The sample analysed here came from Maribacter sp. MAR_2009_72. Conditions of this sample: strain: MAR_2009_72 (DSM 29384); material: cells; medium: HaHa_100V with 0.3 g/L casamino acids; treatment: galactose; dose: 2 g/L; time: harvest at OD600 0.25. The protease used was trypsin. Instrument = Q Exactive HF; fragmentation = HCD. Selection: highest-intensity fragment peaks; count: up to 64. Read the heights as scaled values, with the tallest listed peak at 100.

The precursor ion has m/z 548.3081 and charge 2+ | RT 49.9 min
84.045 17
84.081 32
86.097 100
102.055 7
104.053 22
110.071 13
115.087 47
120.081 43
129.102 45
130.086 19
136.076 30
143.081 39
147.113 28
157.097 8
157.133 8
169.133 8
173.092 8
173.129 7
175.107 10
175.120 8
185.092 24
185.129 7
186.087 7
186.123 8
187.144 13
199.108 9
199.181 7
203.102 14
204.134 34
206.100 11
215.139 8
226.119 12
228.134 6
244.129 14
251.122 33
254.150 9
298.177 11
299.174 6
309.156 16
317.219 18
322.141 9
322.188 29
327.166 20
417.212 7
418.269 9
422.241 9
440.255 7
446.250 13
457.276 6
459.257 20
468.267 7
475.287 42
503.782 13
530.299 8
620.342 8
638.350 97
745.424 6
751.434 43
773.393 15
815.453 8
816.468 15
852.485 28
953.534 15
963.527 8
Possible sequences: {"AATTLYGTLGK": "firm"}
Mods: none
Monoisotopic mass: 1094.5972 Da
Measured neutral mass: 1094.602 Da
Cleavage: one end was not made by the enzyme
Peak identities:
m/z 147.113: y1 +K
m/z 204.134: y2 +G
m/z 317.219: y3 +L
m/z 418.269: y4 +T
m/z 475.287: y5 +G
m/z 638.350: y6 +Y
m/z 751.434: y7 +L
m/z 852.485: y8 +T
m/z 953.534: y9 +T
m/z 143.081: b2 +AA
m/z 244.129: b3 +T
m/z 129.102: y1-H2O
m/z 130.086: y1-NH3
m/z 186.123: y2-H2O
m/z 457.276: y5-H2O
m/z 620.342: y6-H2O
m/z 468.267: y9-H2O++
m/z 503.782: y10-H2O++
m/z 226.119: b3-H2O
m/z 327.166: b4-H2O
m/z 440.255: b5-H2O
m/z 115.087: a2
m/z 173.092: internal-AT
m/z 175.107: internal-TT-CO
m/z 185.092: internal-TT-H2O
m/z 187.144: internal-TL-CO
m/z 203.102: internal-TT
m/z 215.139: internal-TL
m/z 322.141: internal-YGT
m/z 84.081: Imm-K-NH3
m/z 86.097: Imm-L/I
m/z 136.076: Imm-Y